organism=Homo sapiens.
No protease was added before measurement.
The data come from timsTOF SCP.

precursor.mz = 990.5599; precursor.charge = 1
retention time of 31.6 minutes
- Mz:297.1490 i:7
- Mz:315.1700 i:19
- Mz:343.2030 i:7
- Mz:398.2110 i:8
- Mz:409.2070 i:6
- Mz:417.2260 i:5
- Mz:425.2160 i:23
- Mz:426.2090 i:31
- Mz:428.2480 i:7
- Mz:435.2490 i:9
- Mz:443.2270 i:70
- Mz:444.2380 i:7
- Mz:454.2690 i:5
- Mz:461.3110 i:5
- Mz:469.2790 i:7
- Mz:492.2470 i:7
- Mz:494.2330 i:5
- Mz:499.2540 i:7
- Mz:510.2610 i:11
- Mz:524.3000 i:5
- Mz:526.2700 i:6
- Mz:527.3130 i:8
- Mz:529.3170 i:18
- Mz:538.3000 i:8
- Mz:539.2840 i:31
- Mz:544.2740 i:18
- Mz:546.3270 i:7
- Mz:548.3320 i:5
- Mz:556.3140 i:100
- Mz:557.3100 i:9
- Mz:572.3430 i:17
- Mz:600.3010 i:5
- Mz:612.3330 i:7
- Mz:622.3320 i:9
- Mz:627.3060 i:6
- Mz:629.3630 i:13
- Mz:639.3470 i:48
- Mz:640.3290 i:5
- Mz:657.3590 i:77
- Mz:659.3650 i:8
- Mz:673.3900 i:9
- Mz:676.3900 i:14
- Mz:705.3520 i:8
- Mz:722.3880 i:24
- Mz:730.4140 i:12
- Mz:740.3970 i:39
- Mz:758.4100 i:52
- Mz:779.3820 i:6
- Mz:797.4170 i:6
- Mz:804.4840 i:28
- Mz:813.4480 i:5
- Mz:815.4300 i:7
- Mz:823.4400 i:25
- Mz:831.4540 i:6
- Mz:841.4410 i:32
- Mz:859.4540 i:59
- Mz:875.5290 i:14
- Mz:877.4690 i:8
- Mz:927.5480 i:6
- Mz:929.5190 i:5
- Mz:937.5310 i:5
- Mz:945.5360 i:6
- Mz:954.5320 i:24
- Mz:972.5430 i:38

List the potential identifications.
DAKQLTTTI (confident, 99%)

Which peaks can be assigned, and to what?
b(3) = 315.17; internal-QLT = 343.20; b(4)-18 = 425.22; b(4)-17 = 426.21; y(4) = 435.25; b(4) = 443.23; b(4) isotope = 444.24; b(5)-18 = 538.30; b(5)-17 = 539.28; y(5) = 548.33; b(5) = 556.31; b(5) isotope = 557.31; a(6) = 629.36; b(6)-18 = 639.35; b(6)-17 = 640.33; b(6) = 657.36; y(6)-17 = 659.37; y(6) = 676.39; a(7) = 730.41; b(7)-18 = 740.40; b(7) = 758.41; y(7) = 804.48; a(8) = 831.45; b(8)-18 = 841.44; b(8) = 859.45; y(8) = 875.53; precursor-18 = 972.54

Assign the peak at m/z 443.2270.
m/z 443.2270 is due to b(4), that is, the first 4 residues (DAKQ), charge 1+.

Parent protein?
Enhancer of filamentation 1 (NEDD9, Q14511), residues 541 to 549.